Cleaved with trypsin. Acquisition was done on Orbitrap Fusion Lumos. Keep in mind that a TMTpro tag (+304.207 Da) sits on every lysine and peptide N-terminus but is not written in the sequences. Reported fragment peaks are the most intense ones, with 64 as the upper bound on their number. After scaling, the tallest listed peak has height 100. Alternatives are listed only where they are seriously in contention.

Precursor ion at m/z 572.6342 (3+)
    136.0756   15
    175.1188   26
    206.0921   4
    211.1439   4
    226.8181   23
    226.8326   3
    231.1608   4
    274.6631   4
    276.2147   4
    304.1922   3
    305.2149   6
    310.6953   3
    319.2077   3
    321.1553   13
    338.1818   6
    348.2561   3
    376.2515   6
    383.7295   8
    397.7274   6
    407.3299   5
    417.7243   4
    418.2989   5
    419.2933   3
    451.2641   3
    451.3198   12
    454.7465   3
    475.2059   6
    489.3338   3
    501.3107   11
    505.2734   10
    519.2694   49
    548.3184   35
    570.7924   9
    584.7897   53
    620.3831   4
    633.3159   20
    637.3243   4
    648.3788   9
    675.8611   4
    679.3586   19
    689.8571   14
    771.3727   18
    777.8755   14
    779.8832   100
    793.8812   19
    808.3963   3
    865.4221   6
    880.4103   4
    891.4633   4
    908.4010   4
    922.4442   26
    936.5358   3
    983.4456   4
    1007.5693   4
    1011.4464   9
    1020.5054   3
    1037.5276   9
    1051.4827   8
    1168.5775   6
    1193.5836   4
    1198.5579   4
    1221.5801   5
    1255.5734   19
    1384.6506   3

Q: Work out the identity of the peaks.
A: b8 2+ = 584.7897 | b7 2+ = 519.2694 | y4 = 548.3184 | y8 = 922.4442 | y1 = 175.1188 | b9 2+ = 633.3159 | y11 = 1255.5734 | y5 = 679.3586 | imm(Y) = 136.0756 | b10 2+ = 689.8571 | y2-NH3 = 321.1553 | b2-NH3 = 501.3107 | b7 = 1037.5276 | b3-NH3 = 648.3788 | y9 = 1051.4827 | b8 = 1168.5775 | y2 = 338.1818 | y7 = 865.4221 | b4 2+ = 397.7274 | cleaved tag = 305.2149 | b6-NH3 = 891.4633 | int PL = 211.1439 | b1 2+ = 231.1608 | y4 2+ = 274.6631 | b5-NH3 2+ = 417.7243 | y10 = 1198.5579 | y3 = 451.2641 | b7-NH3 = 1020.5054 | y6 = 808.3963 | b6 2+ = 454.7465

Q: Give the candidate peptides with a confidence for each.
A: RGFEGGQ[Deamidated]MPLYR (prob. 0.99)